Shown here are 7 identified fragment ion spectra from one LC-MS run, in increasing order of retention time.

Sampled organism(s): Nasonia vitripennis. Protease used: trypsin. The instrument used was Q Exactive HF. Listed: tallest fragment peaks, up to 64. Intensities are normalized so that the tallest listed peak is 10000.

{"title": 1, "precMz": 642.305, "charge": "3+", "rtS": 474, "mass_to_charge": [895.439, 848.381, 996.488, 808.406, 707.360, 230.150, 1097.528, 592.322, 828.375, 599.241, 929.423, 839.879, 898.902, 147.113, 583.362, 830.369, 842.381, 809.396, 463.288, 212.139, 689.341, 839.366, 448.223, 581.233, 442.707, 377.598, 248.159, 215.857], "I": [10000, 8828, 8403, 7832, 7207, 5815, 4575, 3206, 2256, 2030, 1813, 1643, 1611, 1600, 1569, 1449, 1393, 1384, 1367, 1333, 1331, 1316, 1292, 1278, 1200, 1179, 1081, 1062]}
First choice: KTPDEQETTSTDESKTK
Posterior probability: 0.99
Fragment annotation:
* 147.113 = y1
* 212.139 = b2-H2O
* 230.150 = b2
* 248.159 = y2
* 448.223 = y8²⁺
* 463.288 = y4
* 689.341 = y6-H2O
* 707.360 = y6
* 808.406 = y7
* 828.375 = b7
* 830.369 = b15-H2O²⁺
* 848.381 = y15²⁺
* 895.439 = y8
* 898.902 = y16²⁺
* 929.423 = b8
* 996.488 = y9
* 1097.528 = y10

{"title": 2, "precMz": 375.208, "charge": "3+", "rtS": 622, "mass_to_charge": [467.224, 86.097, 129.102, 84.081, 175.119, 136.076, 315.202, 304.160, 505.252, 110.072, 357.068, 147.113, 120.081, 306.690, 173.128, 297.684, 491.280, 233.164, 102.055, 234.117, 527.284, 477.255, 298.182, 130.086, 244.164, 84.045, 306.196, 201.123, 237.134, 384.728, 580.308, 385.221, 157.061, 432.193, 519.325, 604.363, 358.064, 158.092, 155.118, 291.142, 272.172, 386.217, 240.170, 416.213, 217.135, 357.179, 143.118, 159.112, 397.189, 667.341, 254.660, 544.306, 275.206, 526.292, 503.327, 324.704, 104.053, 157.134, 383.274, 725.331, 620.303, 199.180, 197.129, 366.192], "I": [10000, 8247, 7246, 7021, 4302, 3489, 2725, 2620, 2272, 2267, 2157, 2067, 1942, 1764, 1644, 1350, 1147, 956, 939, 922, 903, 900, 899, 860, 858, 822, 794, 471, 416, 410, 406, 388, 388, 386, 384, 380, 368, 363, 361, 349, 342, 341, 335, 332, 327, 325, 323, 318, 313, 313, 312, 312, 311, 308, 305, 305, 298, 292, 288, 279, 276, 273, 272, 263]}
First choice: KKAESIYER
Posterior probability: 0.99
Fragment annotation:
* 84.045 = Imm-E-H2O
* 84.081 = Imm-K-NH3
* 86.097 = Imm-L/I
* 102.055 = Imm-E
* 129.102 = b2²⁺
* 136.076 = Imm-Y
* 158.092 = y1-NH3
* 173.128 = int(SI-CO)
* 175.119 = y1
* 201.123 = int(SI)
* 234.117 = y3²⁺
* 240.170 = b2-NH3
* 304.160 = y2
* 416.213 = int(KAES)
* 467.224 = y3
* 526.292 = b5-H2O
* 527.284 = b5-NH3
* 544.306 = b5
* 580.308 = y4
* 667.341 = y5

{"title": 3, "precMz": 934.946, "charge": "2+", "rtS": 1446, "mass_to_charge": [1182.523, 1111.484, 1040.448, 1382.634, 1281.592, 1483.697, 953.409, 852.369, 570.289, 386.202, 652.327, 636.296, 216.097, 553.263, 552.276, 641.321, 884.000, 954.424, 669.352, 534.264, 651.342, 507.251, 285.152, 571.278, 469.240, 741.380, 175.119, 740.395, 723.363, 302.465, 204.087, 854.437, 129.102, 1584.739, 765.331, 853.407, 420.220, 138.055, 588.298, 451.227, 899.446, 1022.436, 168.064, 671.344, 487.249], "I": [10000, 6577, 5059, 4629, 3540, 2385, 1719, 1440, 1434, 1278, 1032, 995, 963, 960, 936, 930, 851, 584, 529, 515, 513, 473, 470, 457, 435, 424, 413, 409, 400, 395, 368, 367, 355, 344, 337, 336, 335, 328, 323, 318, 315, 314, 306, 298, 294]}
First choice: VANTTTVAASTSEESSSAR
Posterior probability: 0.99
Fragment annotation:
* 175.119 = y1
* 216.097 = int(NT)
* 285.152 = b3
* 386.202 = b4
* 420.220 = y4
* 469.240 = b5-H2O
* 487.249 = b5
* 507.251 = y5
* 570.289 = b6-H2O
* 571.278 = b6-NH3
* 588.298 = b6
* 636.296 = y6
* 669.352 = b7-H2O
* 740.395 = b8-H2O
* 741.380 = b8-NH3
* 765.331 = y7
* 852.369 = y8
* 899.446 = b10-NH3
* 953.409 = y9
* 1022.436 = y10-H2O
* 1040.448 = y10
* 1111.484 = y11
* 1182.523 = y12
* 1281.592 = y13
* 1382.634 = y14
* 1483.697 = y15
* 1584.739 = y16

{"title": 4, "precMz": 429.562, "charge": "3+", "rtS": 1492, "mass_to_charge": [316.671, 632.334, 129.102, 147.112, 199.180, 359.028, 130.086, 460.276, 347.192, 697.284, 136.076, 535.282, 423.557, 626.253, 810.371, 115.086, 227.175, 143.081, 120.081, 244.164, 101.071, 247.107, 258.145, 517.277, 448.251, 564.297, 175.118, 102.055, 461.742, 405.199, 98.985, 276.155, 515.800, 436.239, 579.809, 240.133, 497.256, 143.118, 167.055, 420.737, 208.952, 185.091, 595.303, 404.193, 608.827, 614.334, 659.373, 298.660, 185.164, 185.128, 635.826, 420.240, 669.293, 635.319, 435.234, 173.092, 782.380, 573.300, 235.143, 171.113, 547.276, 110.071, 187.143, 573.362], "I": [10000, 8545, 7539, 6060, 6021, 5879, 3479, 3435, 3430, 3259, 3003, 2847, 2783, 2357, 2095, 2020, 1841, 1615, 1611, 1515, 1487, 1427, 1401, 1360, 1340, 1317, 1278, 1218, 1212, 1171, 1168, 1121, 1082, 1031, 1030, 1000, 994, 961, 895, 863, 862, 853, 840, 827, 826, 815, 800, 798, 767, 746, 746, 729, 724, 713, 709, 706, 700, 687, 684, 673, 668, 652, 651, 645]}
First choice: QNERDALLAEK
Posterior probability: 0.99
Fragment annotation:
* 101.071 = a1
* 102.055 = Imm-E
* 129.102 = y1-H2O
* 130.086 = y1-NH3
* 147.112 = y1
* 258.145 = y2-H2O
* 276.155 = y2
* 347.192 = y3
* 405.199 = b7-H2O²⁺
* 423.557 = precursor-H2O³⁺
* 460.276 = y4
* 461.742 = b8-H2O²⁺
* 497.256 = b9-H2O²⁺
* 573.362 = y5
* 579.809 = y10²⁺
* 626.253 = b5-NH3
* 697.284 = b6-NH3
* 810.371 = b7-NH3

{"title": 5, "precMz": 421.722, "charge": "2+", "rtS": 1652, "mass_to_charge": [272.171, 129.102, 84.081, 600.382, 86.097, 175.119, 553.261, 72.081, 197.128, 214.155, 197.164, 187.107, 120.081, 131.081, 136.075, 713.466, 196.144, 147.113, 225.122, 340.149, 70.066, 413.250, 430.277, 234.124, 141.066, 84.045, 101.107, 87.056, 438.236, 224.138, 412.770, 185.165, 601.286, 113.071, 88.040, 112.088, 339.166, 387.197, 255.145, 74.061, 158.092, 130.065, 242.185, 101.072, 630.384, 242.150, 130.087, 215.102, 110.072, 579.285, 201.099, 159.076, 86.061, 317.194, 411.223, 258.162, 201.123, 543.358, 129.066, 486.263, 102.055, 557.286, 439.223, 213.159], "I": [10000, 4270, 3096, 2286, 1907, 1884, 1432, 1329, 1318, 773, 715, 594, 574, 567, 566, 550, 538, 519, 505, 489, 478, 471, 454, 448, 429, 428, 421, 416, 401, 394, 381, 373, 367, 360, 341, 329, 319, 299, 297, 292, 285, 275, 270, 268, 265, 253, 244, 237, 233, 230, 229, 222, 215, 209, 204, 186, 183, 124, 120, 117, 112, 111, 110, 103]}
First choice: QLDVDPR
Posterior probability: 0.99
Fragment annotation:
* 70.066 = Imm-P
* 72.081 = Imm-V
* 84.045 = Imm-Q-NH3
* 86.097 = Imm-L/I
* 88.040 = Imm-D
* 101.072 = a1
* 112.088 = Imm-R-NH3
* 158.092 = y1-NH3
* 175.119 = y1
* 187.107 = int(DV-CO)
* 214.155 = a2
* 215.102 = int(DV)
* 224.138 = b2-H2O
* 225.122 = b2-NH3
* 242.150 = b2
* 255.145 = y2-NH3
* 272.171 = y2
* 339.166 = b3-H2O
* 340.149 = b3-NH3
* 387.197 = y3
* 438.236 = b4-H2O
* 439.223 = b4-NH3
* 486.263 = y4
* 553.261 = b5-H2O
* 601.286 = y5
Probable second peptide in the scan: KIGLIAAR/2 at m/z 421.28, with b2 242.185, y3 317.194, y4 430.277, y5 543.358, y6 600.382, y7 713.466

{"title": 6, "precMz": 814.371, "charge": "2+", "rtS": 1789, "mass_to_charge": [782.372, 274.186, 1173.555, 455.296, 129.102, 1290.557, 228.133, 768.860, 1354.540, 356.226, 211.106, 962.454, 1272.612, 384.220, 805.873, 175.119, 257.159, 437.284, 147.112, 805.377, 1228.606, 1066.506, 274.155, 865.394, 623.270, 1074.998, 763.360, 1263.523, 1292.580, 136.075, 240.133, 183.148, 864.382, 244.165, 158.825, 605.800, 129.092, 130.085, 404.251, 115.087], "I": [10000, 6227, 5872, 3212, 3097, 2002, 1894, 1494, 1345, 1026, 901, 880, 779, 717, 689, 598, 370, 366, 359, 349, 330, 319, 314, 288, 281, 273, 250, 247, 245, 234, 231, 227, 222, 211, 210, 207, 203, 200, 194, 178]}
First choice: M[Oxidation]REEGFVSGTEDVR
Posterior probability: 0.90
Fragment annotation:
* 175.119 = y1
* 257.159 = y2-NH3
* 274.186 = y2
* 763.360 = y7
* 782.372 = precursor-CH4SO²⁺
* 805.377 = precursor-H2O²⁺
* 805.873 = precursor-NH3²⁺
* 865.394 = b7
* 1066.506 = y10
* 1290.557 = b12-CH4SO
* 1354.540 = b12

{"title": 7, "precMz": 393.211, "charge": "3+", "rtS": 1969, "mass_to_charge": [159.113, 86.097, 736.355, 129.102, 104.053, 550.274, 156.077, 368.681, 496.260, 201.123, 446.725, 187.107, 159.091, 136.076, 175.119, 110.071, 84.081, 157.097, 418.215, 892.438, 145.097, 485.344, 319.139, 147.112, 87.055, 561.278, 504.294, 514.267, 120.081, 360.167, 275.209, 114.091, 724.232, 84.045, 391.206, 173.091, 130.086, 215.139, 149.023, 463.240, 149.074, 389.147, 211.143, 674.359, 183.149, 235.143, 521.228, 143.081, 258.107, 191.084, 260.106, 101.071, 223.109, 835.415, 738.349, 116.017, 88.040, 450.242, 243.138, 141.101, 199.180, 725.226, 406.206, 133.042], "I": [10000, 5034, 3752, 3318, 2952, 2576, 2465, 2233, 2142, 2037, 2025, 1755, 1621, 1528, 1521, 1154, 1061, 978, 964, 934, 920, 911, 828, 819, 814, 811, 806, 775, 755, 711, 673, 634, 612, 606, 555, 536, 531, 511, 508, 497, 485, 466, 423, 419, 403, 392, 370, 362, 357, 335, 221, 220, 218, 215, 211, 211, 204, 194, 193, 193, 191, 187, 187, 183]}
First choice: SVVGVWSC[Carbamidomethyl]KR
Posterior probability: 0.99
Fragment annotation:
* 84.081 = Imm-K-NH3
* 129.102 = int(VG-CO)
* 133.042 = Imm-C(cam)
* 157.097 = int(VG)
* 159.091 = Imm-W
* 159.113 = a2
* 175.119 = y1
* 187.107 = b2
* 360.167 = y5-NH3²⁺
* 368.681 = y5²⁺
* 418.215 = y6²⁺
* 446.725 = y7²⁺
* 463.240 = y3
* 496.260 = y8²⁺
* 550.274 = y4
* 736.355 = y5
* 835.415 = y6
* 892.438 = y7